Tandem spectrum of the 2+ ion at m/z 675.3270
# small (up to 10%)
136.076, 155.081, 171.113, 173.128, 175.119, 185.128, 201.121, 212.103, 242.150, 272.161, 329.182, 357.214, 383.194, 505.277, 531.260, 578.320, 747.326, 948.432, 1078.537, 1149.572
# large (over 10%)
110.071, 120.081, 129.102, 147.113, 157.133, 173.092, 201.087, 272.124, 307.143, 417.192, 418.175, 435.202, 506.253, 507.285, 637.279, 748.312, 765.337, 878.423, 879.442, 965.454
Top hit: AEAISLQMAQC(+57.02)K
Chance of being right: 90%
Modified residues: carbamidomethylation on C11; Formula: C55H96N16O19S2; Monoisotopic mass: 1348.6479 Da; Share of listed intensity explained: 77%; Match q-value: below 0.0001; Measured neutral mass: 1348.639 Da; Stretches of unproven order: A1-E2, M8-A9
Explained peaks:
129.10 y1-H2O
147.11 y1
157.13 internal-AI-CO
173.09 a2
173.13 internal-IS-CO
185.13 internal-AI
201.09 b2
201.12 internal-IS
242.15 internal-LQ
272.12 b3
272.16 internal-AIS
307.14 y2
329.18 internal-SLQ
417.19 y3-H2O
418.18 y3-NH3
435.20 y3
531.26 y9-NH3(2+)
637.28 y5
748.31 y6-NH3
765.34 y6
878.42 y7
948.43 y8-NH3
965.45 y8
1078.54 y9
1149.57 y10

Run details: The origin of the sample is Mus musculus. Cleaved with trypsin. The instrument was Orbitrap Exploris 480, and the fragmentation method was HCD.